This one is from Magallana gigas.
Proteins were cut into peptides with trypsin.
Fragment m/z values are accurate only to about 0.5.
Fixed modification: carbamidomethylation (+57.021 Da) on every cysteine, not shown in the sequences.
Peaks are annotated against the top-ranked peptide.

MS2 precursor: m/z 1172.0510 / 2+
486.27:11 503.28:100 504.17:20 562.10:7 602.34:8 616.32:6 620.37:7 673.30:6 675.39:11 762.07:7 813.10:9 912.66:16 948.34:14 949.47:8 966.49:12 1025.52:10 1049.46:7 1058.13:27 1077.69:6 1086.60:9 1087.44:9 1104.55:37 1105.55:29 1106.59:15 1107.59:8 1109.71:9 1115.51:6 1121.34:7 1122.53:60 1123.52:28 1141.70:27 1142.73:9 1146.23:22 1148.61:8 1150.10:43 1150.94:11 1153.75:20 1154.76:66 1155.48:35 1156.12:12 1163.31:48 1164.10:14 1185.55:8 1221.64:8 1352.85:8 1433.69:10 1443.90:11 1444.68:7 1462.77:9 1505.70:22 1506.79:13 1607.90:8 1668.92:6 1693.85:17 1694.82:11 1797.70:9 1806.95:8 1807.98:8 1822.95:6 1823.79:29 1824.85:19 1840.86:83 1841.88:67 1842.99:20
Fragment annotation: 486.27 -> y5-NH3, 503.28 -> y5, 504.17 -> y5 isotope, 616.32 -> b6-NH3, 675.39 -> y7, 762.07 -> y14++, 912.66 -> y17++, 948.34 -> y18++, 1058.13 -> y20++, 1104.55 -> y10-H2O, 1105.55 -> y10-H2O isotope, 1115.51 -> y21++, 1122.53 -> y10, 1123.52 -> y10 isotope, 1163.31 -> p-H2O++, 1221.64 -> b12, 1505.70 -> y14-NH3, 1506.79 -> y14-NH3 isotope, 1668.92 -> b15, 1693.85 -> y16-NH3, 1694.82 -> y16-NH3 isotope, 1806.95 -> y17-NH3, 1807.98 -> y17-NH3 isotope, 1822.95 -> b17-H2O, 1823.79 -> y17 or b17-NH3, 1840.86 -> b17, 1841.88 -> b17 isotope
Assignment: NNGYAISTPTSDQYRGDGIASR (very likely)
Modified residues: none | Calculated mass: 2342.0887 Da | Precursor mass error: -0.5 ppm | Matched intensity: 58% | Backbone bonds with an ion: 8 of 21 | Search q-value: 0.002 | Measured neutral mass: 2342.087 Da | Residues whose order the peaks leave open: G3-Y4, I6-T8, P9-D12, Q13-R15, G16-D17, G18-R22